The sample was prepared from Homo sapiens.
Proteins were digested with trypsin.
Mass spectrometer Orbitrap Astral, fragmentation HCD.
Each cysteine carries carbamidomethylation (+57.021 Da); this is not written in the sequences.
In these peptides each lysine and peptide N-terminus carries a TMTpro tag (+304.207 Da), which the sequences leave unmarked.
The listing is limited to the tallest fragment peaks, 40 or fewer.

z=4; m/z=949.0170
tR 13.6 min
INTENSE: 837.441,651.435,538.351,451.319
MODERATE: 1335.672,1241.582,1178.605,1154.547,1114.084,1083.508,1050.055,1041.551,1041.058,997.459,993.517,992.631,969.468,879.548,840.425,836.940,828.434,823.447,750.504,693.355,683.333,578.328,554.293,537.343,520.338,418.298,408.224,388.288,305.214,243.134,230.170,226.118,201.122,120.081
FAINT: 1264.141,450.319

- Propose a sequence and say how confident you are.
  ICDFENASKPQSIQESTGSIIEVLSK
Reliability: 99%

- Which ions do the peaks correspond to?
  imm F at 120.081 | internal-SI at 201.122 | internal-PQ at 226.118 | internal-IE at 243.134 | intact tag at 305.214 | b1 at 418.298 | y1 at 451.319 | y2-H2O at 520.338 | y2 at 538.351 | internal-PQSIQ at 554.293 | b2 at 578.328 | y3 at 651.435 | internal-PQSIQE at 683.333 | b3 at 693.355 | y4 at 750.504 | b9-H2O²⁺ at 828.434 | b9²⁺ at 837.441 | b4 at 840.425 | y5 at 879.548 | b5 at 969.468 | y6 at 992.631 | b12²⁺ at 993.517 | b13-H2O²⁺ at 1041.058 | b13-NH3²⁺ at 1041.551 | b13²⁺ at 1050.055 | b6 at 1083.508 | b14²⁺ at 1114.084 | b7 at 1154.547 | b15²⁺ at 1178.605 | b8 at 1241.582 | b17-NH3²⁺ at 1264.141 | b19-H2O²⁺ at 1335.672